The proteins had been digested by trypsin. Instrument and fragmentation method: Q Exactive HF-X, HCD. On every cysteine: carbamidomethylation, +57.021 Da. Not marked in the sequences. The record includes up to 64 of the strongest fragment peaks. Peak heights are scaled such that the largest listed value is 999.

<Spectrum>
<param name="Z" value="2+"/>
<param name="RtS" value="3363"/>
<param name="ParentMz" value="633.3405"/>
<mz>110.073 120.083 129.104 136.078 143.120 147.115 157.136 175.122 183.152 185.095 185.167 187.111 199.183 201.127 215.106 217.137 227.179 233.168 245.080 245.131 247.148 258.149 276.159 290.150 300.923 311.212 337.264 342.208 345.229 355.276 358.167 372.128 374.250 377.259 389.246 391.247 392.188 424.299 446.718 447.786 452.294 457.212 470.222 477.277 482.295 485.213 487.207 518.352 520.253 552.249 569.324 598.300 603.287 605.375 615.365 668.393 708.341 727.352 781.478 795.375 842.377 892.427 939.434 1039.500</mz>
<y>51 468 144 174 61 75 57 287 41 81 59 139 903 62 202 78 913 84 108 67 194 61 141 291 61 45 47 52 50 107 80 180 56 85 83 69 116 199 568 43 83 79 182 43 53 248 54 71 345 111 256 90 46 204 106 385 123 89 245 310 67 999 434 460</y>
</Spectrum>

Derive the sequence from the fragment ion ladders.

The neutral mass calculated from the precursor m/z 633.3405 and charge 2+ is 1264.666 Da.

Reading the y ions from the C-terminus, with water plus a proton (19.018) as the start:
y1 175.122: +156.104 = R
y2 290.150: +115.028 = D
y4 552.249: +262.099 = a gap (could be D + F, or M + M, in either order)
y ion 708.341: +156.092 = a gap (could be R, or G + V, in either order)
y ion 795.375: +87.034 = S
y ion 892.427: +97.052 = P
y ion 1039.500: +147.073 = F
From the end of the y ladder to the whole peptide (MH+): 226.17 = a gap consistent with L/I + L/I

b ladder, starting at 1.007 for a proton, read from the N-terminus:
b2 227.179: +226.172 = a gap consistent with L/I + L/I
b3 374.250: +147.071 = F

So far the sequence reads [226.172]FPS[156.092][262.099]DR, with masses in place of the unread parts.

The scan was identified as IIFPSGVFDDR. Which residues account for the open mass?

- II: calculated 226.168, observed 226.172
- GV: calculated 156.090, observed 156.092
- FD: calculated 262.095, observed 262.099
The whole peptide comes to 1264.645 Da, against 1264.666 measured.

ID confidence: almost certain, 99%
Assignments:
| m/z | ion |
|---|---|
| 120.08 | imm F |
| 175.12 | y1 |
| 185.10 | int(PS) |
| 199.18 | a2 |
| 217.14 | int(FP-CO) |
| 227.18 | b2 |
| 245.13 | int(FP) |
| 247.15 | int(VF) |
| 290.15 | y2 |
| 374.25 | b3 |
| 446.72 | y8++ |
| 520.25 | y9++ |
| 552.25 | y4 |
| 603.29 | int(PSGVFD) |
| 708.34 | y6 |
| 795.38 | y7 |
| 892.43 | y8 |
| 1039.50 | y9 |